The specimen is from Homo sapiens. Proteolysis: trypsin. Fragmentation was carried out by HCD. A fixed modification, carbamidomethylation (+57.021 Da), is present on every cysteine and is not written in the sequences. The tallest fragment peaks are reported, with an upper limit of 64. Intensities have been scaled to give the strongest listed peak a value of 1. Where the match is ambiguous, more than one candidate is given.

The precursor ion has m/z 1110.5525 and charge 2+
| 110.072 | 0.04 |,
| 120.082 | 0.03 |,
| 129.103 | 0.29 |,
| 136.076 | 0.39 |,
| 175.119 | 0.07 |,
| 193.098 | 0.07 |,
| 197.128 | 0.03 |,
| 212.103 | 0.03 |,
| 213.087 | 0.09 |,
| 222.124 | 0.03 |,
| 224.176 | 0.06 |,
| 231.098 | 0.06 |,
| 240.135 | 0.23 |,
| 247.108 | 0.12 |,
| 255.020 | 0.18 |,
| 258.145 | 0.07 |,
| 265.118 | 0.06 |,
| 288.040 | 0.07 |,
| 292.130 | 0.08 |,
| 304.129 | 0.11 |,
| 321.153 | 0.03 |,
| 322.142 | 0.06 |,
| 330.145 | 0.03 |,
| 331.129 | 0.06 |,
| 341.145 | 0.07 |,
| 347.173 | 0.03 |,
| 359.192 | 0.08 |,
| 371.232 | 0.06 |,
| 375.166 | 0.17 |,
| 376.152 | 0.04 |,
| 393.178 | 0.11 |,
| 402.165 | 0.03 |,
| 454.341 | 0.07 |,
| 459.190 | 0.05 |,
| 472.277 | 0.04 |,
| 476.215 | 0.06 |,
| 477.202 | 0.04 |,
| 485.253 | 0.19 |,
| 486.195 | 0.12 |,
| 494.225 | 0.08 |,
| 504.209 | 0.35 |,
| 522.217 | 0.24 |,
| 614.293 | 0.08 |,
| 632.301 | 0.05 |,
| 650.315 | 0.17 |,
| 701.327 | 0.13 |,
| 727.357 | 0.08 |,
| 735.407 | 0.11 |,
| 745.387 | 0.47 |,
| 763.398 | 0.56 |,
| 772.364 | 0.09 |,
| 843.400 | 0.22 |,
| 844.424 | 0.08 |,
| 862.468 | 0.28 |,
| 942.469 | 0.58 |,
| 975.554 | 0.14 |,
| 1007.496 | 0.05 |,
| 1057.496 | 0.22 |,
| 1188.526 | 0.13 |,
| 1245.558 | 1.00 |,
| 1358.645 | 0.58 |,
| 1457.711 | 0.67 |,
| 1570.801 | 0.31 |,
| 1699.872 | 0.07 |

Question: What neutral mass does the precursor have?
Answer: It comes to 2219.090 Da, via (m/z − 1.00728) × 2.

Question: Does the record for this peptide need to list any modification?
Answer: Negative.

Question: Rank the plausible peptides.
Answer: AGYTEKIVIGMDVAASEFYR
Confidence: almost certain
Alternatives: nothing close

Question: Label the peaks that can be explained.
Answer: y1 at 175.119, y3 at 485.253, y4 at 614.293, y5 at 701.327, y6 at 772.364, y7 at 843.400, y8 at 942.469, y9 at 1057.496, y11 at 1245.558, y12 at 1358.645, y13 at 1457.711, y14 at 1570.801, b3 at 292.130, b4 at 393.178, b5 at 522.217, b6 at 650.315, b7 at 763.398, b8 at 862.468, b9 at 975.554, y2-NH3 at 321.153, b4-H2O at 375.166, b5-H2O at 504.209, b6-H2O at 632.301, b7-H2O at 745.387, a5 at 494.225, a7 at 735.407, TE-H2O internal at 213.087, TE internal at 231.098, EK-H2O internal at 240.135, YT-H2O internal at 247.108, EK internal at 258.145, YT internal at 265.118, GYT-H2O internal at 304.129, GYT internal at 322.142, TEK internal at 359.192, EKI internal at 371.232, KIVI internal at 454.341, TEKI internal at 472.277, imm F at 120.082, imm Y at 136.076

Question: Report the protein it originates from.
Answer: Gamma-enolase (ENO2, P09104), residues 234 to 253.